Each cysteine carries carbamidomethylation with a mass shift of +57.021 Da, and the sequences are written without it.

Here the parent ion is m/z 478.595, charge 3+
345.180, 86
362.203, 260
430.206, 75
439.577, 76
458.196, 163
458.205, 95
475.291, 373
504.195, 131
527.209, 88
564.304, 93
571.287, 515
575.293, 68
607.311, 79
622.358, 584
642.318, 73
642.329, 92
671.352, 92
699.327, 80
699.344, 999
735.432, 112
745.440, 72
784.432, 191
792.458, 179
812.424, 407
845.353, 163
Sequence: DRGELAGIFISQK [99%]
Modified residues: none; Formula: C63H104N18O20; Monoisotopic mass: 1432.7674 Da; Bond coverage: 7 of 12; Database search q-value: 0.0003; Neutral mass: 1432.763 Da
What each peak is: y3-NH3 345.180; y3 362.203; a4 430.206; b4 458.196; y4 475.291; b5 571.287; y5 622.358; b6 642.318; b7 699.344; y6 735.432; a8 784.432; y7 792.458; b8 812.424

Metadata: Septimatrevirus and Pbunavirus phages were isolated and characterized for host range against carbapenem-resistant Pseudomonas aeruginosa, cytotoxicity and cocktail stability. Proteomics was used to characterize a purified phage preparation (virion proteins); a single run is deposited. Protease used: trypsin. Instrument | timsTOF HT.